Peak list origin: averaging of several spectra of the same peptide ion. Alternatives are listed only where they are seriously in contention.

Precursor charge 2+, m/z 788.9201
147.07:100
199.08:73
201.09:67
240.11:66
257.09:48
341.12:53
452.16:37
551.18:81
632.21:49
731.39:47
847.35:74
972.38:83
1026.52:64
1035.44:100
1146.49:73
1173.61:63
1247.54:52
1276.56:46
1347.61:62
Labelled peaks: y1 at 147.07; y4 at 551.18; b9 at 1026.52; y8 at 1035.44; y9-NH3 at 1146.49; b10 at 1173.61; y10 at 1276.56; y11 at 1347.61
Match: KTALQNLEQFQEK
Conf.: 0.99
Modified residues: none | Molecular formula: C69H113N19O23 | Matched intensity: 48% | Order not shown by the fragments: K1-T2, L4-Q5, N6-Q9, Q11-E12

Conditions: The origin of the sample is Zea mays. Frag. method: HCD. Fragment masses are of low resolution, good to about 0.5 m/z.